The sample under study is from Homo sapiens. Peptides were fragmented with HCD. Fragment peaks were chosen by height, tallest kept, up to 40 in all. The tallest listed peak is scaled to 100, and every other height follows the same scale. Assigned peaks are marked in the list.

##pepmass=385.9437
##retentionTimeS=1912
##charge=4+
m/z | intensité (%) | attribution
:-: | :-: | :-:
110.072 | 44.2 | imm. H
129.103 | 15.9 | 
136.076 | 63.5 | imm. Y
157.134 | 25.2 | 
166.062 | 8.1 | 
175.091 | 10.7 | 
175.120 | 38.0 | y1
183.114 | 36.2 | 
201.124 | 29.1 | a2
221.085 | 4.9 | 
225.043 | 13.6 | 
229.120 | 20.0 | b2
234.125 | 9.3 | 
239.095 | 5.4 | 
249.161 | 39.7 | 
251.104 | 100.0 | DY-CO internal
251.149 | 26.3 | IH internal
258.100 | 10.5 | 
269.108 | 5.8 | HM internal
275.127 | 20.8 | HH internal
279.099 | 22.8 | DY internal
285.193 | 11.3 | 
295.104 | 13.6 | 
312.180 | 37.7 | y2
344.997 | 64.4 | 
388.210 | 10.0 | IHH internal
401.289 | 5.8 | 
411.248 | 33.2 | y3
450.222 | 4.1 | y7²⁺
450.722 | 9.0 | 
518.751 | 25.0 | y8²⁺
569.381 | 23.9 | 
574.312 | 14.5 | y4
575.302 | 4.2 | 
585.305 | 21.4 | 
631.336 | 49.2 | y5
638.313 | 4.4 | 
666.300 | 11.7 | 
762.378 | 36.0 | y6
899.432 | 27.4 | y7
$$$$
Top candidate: LDYIHHMGYVHR 99%
Mods: none | Molecular formula: C70H101N21O17S | Precursor mass error: +3.4 ppm | Intensity explained: 64% | Backbone bonds with an ion: 9 of 11 | Neutral mass: 1539.746 Da | Order not fixed by the main ion series: L1-D2, Y3-I4